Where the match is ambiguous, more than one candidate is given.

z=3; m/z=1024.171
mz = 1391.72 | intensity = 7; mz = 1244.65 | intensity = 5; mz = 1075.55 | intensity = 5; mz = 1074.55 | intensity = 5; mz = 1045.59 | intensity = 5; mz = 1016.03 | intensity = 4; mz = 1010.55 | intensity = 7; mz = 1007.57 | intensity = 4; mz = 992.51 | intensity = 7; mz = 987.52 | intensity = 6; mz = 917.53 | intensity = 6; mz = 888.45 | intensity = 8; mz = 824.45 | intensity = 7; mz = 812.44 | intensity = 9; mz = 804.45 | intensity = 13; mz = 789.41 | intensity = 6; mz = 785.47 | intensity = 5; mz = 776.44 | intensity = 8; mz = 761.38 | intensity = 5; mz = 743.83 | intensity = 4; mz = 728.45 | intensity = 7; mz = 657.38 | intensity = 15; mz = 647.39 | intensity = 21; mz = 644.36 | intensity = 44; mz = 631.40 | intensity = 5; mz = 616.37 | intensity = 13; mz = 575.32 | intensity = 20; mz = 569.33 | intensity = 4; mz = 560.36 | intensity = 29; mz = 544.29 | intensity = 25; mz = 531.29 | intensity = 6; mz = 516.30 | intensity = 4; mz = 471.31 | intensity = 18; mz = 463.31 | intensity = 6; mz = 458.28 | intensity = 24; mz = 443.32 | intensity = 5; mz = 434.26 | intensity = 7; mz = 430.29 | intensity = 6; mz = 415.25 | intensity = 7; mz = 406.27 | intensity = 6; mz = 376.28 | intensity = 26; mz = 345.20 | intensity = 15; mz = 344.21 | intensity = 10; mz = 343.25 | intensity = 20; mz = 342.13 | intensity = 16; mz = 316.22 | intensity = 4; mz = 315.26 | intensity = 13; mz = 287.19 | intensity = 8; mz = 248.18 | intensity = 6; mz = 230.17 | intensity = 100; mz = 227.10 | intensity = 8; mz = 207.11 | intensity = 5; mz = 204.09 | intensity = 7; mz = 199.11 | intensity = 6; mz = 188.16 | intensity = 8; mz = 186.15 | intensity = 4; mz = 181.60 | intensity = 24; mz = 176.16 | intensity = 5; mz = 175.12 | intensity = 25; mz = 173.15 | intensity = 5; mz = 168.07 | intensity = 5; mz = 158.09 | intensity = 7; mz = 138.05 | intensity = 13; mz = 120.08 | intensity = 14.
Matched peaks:
| m/z | ion |
|---|---|
| 120.08 | imm. F |
| 230.17 | whole tag |
| 342.13 | internal-PED |
| 345.20 | b1 |
| 376.28 | y1 |
| 430.29 | a2 |
| 458.28 | b2 |
| 463.31 | y2 |
| 560.36 | y3 |
| 616.37 | a3 |
| 644.36 | b3 |
| 647.39 | y4 |
| 824.45 | b5-CH4SO |
| 888.45 | b5 |
| 987.52 | b6 |
| 992.51 | y7 |
| 1010.55 | b7-CH4SO |
| 1074.55 | b7 |
| 1075.55 | b7 isotope |
Candidate: [TMT6plex]-DLWPM[Oxidation]VSPEDTQSLSFSEESPSK[TMT6plex], probability 99%
Mods: a TMT 6/10/11-plex tag on the N-terminus, oxidation on M5 and a TMT 6/10/11-plex tag on K23; Molecular formula: C129[13C]8H210N28[15N]2O47S; Monoisotopic mass: 3069.4894 Da; Explained intensity: 48%; Bond coverage: 11 of 22; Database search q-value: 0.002; Stretches of unproven order: P4-M5, P8-F16, S17-E19

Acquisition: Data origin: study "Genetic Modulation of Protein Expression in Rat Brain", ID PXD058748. The sample was prepared from Rattus norvegicus. Sample conditions: material: whole brain. Proteins were cut into peptides with trypsin. Setup: Orbitrap Fusion, HCD.